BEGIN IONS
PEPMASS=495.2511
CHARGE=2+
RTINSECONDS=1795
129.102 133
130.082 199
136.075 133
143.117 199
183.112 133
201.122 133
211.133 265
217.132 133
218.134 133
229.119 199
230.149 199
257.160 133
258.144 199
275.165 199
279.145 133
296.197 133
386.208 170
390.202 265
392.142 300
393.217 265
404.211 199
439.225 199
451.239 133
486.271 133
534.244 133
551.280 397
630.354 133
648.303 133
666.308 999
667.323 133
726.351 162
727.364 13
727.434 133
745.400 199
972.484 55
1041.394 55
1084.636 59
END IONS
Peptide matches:
  (-17.03)-QVIDFEQK | very strong, 98%
PTMs: cyclisation to pyroglutamate on the N-terminus; Precursor error: +1.1 ppm; Share of listed intensity explained: 54%; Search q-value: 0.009; Protein's organism: Cicer arietinum; Precursor neutral mass: 988.488 Da; Order not fixed by the main ion series: Q1-V2, E6-K8
Peak identities:
m/z 129.10: y1-H2O
m/z 183.11: a2
m/z 201.12: internal ID-CO
m/z 229.12: internal ID
m/z 257.16: y2-H2O
m/z 258.14: y2-NH3
m/z 296.20: a3
m/z 386.21: y3-H2O
m/z 390.20: y6²⁺
m/z 392.14: internal DFE
m/z 404.21: y3
m/z 439.23: b4
m/z 551.28: y4
m/z 648.30: y5-H2O
m/z 666.31: y5

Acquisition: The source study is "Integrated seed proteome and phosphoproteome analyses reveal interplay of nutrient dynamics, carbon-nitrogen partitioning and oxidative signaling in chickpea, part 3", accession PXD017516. Biological source: Cicer arietinum. Phosphoproteome study of chickpea seeds across three sequential developmental phases (nutrient synthesis, accumulation and utilization), spanning the photoheterotrophic developing seed to mature and germinating seeds. TiO2-enriched phosphopeptides from each phase were analysed in triplicate. Phenol extraction with methanolic ammonium acetate precipitation, TFE-based in-solution trypsin digestion, TiO2 phosphopeptide enrichment; LC-MS/MS on TripleTOF 6600. Proteolysis was carried out with trypsin. The mass spectrometer was TripleTOF 6600.